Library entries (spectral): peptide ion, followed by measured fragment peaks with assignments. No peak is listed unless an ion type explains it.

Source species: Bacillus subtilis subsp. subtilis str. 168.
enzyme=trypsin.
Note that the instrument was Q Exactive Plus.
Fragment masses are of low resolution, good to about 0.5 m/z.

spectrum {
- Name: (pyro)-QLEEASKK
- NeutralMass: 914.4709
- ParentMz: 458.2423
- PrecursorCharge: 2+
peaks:
130.00  96 (y1-NH3)
146.89  131 (y1)
197.10  418 (a2)
224.99  340 (b2)
337.30  999 (b3-NH3 or y6-H2O²⁺)
354.09  250 (b3)
362.25  369 (y3)
415.33  466 (y4-H2O)
433.34  785 (y4)
483.06  183 (b4)
554.13  107 (b5)
562.41  554 (y5)
563.24  125 (y5 isotope)
673.29  157 (y6-H2O)
769.36  108 (b7)
}
How sure: 0.99

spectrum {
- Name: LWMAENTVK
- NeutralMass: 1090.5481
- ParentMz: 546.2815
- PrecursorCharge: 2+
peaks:
272.19  102 (a2)
300.08  255 (b2)
461.34  25 (y4)
489.83  48 (y8²⁺)
502.25  33 (b4)
590.32  58 (y5)
591.37  13 (y5 isotope)
631.25  16 (b5)
661.40  271 (y6)
662.37  29 (y6 isotope)
775.44  33 (y7-NH3)
792.34  999 (y7)
793.46  151 (y7 isotope)
928.41  23 (b8-NH3)
978.53  21 (y8)
}
How sure: 0.99

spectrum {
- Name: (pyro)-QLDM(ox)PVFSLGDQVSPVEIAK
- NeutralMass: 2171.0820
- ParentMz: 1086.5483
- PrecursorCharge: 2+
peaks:
331.30  23 (y3)
487.20  38 (b4)
655.31  54 (a6)
656.53  230 (y6)
665.17  19 (b6-H2O)
683.23  264 (b6)
743.45  722 (y7)
744.52  43 (y7 isotope)
802.23  54 (a7)
812.25  26 (b7-H2O)
830.24  316 (b7)
842.43  90 (y8)
843.51  90 (y16²⁺)
899.16  43 (b8-H2O)
917.33  56 (b8)
970.59  76 (y9)
1012.33  207 (b9-H2O)
1142.64  280 (y11)
1143.57  65 (y11 isotope)
1255.74  107 (y12)
1330.47  32 (b12)
1342.71  330 (y13)
1343.65  31 (y13 isotope)
1411.67  28 (b13-H2O)
1429.49  999 (b13)
1430.60  104 (b13 isotope)
1489.67  338 (y14)
1516.38  195 (b14)
1517.20  47 (b14 isotope)
1685.91  60 (y16)
1954.71  21 (b18)
}
How sure: 0.99

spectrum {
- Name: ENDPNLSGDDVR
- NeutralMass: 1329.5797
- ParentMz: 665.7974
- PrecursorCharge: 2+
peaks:
244.22  24 (b2)
257.21  46 (y2-NH3)
274.28  845 (y2)
341.22  170 (b3-H2O)
359.08  92 (b3)
389.26  149 (y3)
478.03  230 (y9-H2O²⁺)
486.82  590 (y9²⁺)
504.23  64 (y4)
544.37  169 (y10²⁺ or y5-NH3)
552.16  374 (b5-H2O)
561.26  999 (y5)
562.39  70 (y5 isotope)
630.35  257 (y6-H2O)
631.33  85 (y6-H2O isotope)
683.32  121 (b6)
743.44  77 (y7-H2O)
752.16  284 (b7-H2O)
761.48  330 (y7)
770.43  140 (b7)
875.64  80 (y8)
942.22  40 (b9)
955.50  33 (y9-NH3)
972.57  551 (y9)
973.64  68 (y9 isotope)
1039.32  72 (b10-H2O)
1057.29  153 (b10)
1087.45  167 (y10)
1088.58  24 (y10 isotope)
1156.53  56 (b11)
1157.56  23 (b11 isotope)
}
How sure: 0.99